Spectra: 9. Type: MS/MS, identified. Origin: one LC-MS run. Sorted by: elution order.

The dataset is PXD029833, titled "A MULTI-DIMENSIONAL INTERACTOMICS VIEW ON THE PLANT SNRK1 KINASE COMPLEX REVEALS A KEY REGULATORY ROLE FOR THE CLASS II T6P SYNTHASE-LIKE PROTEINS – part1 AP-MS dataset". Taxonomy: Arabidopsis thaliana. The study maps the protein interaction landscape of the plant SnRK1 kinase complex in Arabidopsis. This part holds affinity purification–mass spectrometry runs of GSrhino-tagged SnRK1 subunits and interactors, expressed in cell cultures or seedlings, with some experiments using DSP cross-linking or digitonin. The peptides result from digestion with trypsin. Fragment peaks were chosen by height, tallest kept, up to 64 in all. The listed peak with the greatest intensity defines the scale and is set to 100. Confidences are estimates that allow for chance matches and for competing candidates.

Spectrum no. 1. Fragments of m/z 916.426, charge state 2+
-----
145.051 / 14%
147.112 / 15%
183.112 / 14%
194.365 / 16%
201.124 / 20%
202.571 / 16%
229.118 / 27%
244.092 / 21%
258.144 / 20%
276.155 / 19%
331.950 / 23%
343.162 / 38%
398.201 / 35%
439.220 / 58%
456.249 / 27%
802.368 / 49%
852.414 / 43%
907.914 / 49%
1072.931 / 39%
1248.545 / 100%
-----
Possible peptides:
1. VENLQSHDNNEIYEK (near certain)
Share of listed intensity explained: 69%
Peak annotations: 1248.545 = y10+ | 439.220 = y3+ | 802.368 = y13++ | 907.914 = precursor-NH3++ | 343.162 = b3+ | 456.249 = b4+ | 229.118 = b2+ | 244.092 = int(EN) | 201.124 = a2+ | 258.144 = y2-H2O+ | 276.155 = y2+ | 147.112 = y1+

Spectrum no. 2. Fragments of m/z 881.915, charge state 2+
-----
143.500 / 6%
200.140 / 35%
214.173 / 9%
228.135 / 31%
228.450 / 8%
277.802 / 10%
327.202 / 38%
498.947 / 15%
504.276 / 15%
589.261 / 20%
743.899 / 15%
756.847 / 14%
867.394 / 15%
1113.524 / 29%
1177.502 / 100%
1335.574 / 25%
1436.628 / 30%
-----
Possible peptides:
1. NLVTSAPDM[+15.9949]SENVNQK (very likely)
Share of listed intensity explained: 67%
Peak annotations: 1177.502 = y10+ | 327.202 = b3+ | 200.140 = a2+ | 228.135 = b2+ | 1436.628 = y13+ | 1335.574 = y12+ | 589.261 = y10++

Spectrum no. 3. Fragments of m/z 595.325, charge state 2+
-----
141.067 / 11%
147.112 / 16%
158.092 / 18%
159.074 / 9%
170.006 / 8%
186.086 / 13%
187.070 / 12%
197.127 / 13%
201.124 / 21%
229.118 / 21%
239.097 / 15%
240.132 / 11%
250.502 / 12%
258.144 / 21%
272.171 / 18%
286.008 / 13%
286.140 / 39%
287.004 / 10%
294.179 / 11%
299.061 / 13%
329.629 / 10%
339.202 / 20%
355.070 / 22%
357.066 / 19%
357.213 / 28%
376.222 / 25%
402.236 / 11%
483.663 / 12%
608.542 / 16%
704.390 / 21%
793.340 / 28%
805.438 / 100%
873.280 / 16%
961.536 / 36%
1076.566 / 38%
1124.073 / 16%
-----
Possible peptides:
1. IDGVTSQLTQK (near certain)
Share of listed intensity explained: 47%
Peak annotations: 805.438 = y7+ | 286.140 = b3+ | 1076.566 = y10+ | 961.536 = y9+ | 376.222 = y3+ | 229.118 = b2+ | 704.390 = y6+ | 258.144 = a3+ | 201.124 = a2+ | 147.112 = y1+

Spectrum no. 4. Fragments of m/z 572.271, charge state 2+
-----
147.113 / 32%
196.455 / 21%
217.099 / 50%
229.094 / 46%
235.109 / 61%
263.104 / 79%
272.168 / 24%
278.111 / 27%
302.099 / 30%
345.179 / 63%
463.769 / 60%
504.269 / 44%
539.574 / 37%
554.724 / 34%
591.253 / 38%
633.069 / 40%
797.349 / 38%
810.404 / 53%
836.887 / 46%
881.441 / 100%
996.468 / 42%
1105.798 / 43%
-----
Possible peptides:
1. FDADAYVQSK (very likely)
Share of listed intensity explained: 46%
Peak annotations: 881.441 = y8+ | 263.104 = b2+ | 345.179 = y3-NH3+ | 235.109 = a2+ | 810.404 = y7+ | 996.468 = y9+ | 147.113 = y1+ | 302.099 = int(DAD)

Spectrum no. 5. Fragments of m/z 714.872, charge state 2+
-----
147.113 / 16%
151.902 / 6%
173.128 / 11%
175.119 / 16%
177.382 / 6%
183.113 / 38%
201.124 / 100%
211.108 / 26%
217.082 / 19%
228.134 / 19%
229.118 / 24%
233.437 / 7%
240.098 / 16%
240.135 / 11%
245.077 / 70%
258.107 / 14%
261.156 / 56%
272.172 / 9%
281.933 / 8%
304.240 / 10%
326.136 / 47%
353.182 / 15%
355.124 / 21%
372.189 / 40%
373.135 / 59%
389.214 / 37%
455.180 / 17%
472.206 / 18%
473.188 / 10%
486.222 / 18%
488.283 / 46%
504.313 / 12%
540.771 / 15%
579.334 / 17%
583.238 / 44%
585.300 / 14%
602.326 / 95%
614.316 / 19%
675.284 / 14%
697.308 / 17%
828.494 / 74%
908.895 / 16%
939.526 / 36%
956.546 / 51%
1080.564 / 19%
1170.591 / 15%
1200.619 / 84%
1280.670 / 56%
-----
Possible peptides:
1. EVDEQILNVQNK (near certain)
Share of listed intensity explained: 77%
Peak annotations: 201.124 = a2+ | 602.326 = y5+ | 1200.619 = y10+ | 828.494 = y7+ | 245.077 = int(DE) | 373.135 = int(DEQ) | 261.156 = y2+ | 956.546 = y8+ | 326.136 = b3-H2O+ | 488.283 = y4+ | 583.238 = b5-H2O+ | 372.189 = y3-NH3+ | 389.214 = y3+ | 939.526 = y8-NH3+ | 211.108 = b2-H2O+ | 229.118 = b2+ | 355.124 = int(DEQ-H2O) | 217.082 = int(DE-CO) | 228.134 = int(LN) | 486.222 = int(DEQI) | 472.206 = int(VDEQ) | 697.308 = b6-NH3+ | 455.180 = b4-H2O+ | 147.113 = y1+ | 240.098 = int(EQ-H2O) | 258.107 = int(EQ) | 585.300 = y5-NH3+ | 473.188 = b4+

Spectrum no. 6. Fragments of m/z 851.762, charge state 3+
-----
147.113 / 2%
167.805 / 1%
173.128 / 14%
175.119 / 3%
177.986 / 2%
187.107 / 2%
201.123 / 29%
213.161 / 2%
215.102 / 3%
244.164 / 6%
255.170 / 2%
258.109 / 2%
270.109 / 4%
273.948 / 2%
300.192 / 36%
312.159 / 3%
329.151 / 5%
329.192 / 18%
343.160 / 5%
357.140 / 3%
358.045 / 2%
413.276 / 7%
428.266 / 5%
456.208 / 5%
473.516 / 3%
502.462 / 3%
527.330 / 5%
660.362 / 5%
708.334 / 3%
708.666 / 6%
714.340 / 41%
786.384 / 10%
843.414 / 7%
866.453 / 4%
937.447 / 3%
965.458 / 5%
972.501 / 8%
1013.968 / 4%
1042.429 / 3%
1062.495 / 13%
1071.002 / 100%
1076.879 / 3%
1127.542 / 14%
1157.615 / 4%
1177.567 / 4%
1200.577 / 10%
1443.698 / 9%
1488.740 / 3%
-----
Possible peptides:
1. TVVLPDGSVNGAGSVNGYHSDVVPGR (very likely)
Share of listed intensity explained: 71%
Peak annotations: 1071.002 = y22++ | 300.192 = b3+ | 201.123 = b2+ | 329.192 = y3+ | 173.128 = a2+ | 1127.542 = y23++ | 1062.495 = y22-NH3++ | 1200.577 = y11+ | 786.384 = y16++ | 1443.698 = y14+ | 413.276 = b4+ | 843.414 = y17++ | 527.330 = y5+ | 428.266 = y4+ | 456.208 = int(PDGSV) | 866.453 = y8+ | 1013.968 = b21++ | 270.109 = int(PDG) | 357.140 = int(PDGS) | 175.119 = y1+ | 215.102 = int(DV) | 213.161 = int(VL) | 187.107 = int(SV)

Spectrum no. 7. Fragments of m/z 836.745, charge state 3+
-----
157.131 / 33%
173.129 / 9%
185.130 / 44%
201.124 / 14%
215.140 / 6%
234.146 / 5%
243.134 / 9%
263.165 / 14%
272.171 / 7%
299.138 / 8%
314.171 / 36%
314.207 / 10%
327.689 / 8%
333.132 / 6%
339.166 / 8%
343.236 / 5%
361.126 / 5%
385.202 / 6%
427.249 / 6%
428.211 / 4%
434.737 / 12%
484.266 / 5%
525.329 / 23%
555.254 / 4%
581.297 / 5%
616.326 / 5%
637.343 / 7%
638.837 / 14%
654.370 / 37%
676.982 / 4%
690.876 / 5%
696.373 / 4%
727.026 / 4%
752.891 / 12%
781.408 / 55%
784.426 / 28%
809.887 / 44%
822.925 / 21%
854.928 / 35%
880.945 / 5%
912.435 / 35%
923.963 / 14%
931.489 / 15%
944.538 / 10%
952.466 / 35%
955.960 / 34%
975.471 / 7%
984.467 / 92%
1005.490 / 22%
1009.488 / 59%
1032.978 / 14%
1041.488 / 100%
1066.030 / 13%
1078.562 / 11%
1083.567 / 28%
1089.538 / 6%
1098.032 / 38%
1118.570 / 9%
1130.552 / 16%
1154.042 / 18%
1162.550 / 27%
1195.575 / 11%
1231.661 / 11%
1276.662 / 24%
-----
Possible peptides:
1. ALELNGSDM[+15.9949]GGGFYLVVDEPRPR (near certain)
Share of listed intensity explained: 73%
Peak annotations: 1041.488 = y19++ | 984.467 = y18++ | 1009.488 = y19-CH4SO++ | 781.408 = y14++ | 185.130 = b2+ | 1098.032 = y20++ | 654.370 = y5+ | 314.171 = b3+ | 854.928 = y15++ | 912.435 = y16++ | 952.466 = y18-CH4SO++ | 955.960 = y17++ | 157.131 = a2+ | 1162.550 = y21++ | 525.329 = y4+ | 822.925 = y15-CH4SO++ | 1154.042 = y21-NH3++ | 1130.552 = y21-CH4SO++ | 923.963 = y17-CH4SO++ | 263.165 = y4++ | 1032.978 = y19-NH3++ | 1066.030 = y20-CH4SO++ | 434.737 = y7++ | 752.891 = y13++ | 243.134 = int(LE) | 327.689 = y5++ | 272.171 = y2+ | 637.343 = y5-NH3+ | 975.471 = y18-H2O++ | 385.202 = y6++ | 215.140 = int(LE-CO) | 1089.538 = y20-NH3++ | 427.249 = b4+ | 484.266 = y8++ | 581.297 = b6-NH3+

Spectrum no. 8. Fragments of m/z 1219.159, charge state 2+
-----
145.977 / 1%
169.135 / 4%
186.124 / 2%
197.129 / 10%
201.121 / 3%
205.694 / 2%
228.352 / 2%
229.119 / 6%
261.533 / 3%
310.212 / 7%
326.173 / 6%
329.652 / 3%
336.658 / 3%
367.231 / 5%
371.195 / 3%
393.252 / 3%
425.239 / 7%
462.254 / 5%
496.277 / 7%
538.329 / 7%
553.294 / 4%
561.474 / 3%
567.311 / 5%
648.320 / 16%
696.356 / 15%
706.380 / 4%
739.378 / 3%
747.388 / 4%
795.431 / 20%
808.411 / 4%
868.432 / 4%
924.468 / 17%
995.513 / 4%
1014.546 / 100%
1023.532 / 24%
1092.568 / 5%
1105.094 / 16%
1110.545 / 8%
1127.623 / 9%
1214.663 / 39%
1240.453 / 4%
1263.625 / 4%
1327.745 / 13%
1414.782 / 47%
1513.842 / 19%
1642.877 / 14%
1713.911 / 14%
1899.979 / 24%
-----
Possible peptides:
1. VEPVLGEAEVSISIPGLVGESVEK (near certain)
Share of listed intensity explained: 87%
Peak annotations: 1014.546 = y10+ | 1414.782 = y14+ | 1214.663 = y12+ | 1023.532 = b10+ | 1899.979 = y19+ | 795.431 = b8+ | 1513.842 = y15+ | 924.468 = b9+ | 1105.094 = y22++ | 648.320 = y6+ | 1713.911 = y17+ | 1642.877 = y16+ | 1327.745 = y13+ | 197.129 = int(PV) | 1127.623 = y11+ | 310.212 = int(PVL) | 496.277 = int(PVLGE) | 538.329 = b5+ | 425.239 = b4+ | 326.173 = b3+ | 229.119 = b2+ | 567.311 = int(PVLGEA) | 367.231 = int(PVLG) | 1092.568 = b11-H2O+ | 462.254 = y4+ | 169.135 = int(PV-CO) | 747.388 = y7+ | 553.294 = int(PGLVGE) | 706.380 = b7-H2O+ | 371.195 = int(LGEA) | 201.121 = a2+

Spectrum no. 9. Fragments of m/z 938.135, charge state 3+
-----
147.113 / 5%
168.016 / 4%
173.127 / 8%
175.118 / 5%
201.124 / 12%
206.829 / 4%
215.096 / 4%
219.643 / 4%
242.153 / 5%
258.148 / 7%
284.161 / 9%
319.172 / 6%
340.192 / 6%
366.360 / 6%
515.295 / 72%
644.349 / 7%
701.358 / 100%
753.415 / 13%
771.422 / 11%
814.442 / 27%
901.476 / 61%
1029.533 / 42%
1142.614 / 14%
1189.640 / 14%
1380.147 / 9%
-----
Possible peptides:
1. SLTLENLFGSAFM[+15.9949]NELQSIGEPVSGR (very likely)
Share of listed intensity explained: 85%
Peak annotations: 701.358 = y7+ | 515.295 = y5+ | 901.476 = y9+ | 1029.533 = y10+ | 814.442 = y8+ | 1142.614 = y11+ | 753.415 = b7-H2O+ | 201.124 = b2+ | 771.422 = b7+ | 284.161 = b3-H2O+ | 173.127 = a2+ | 258.148 = y5++ | 319.172 = y3+ | 175.118 = y1+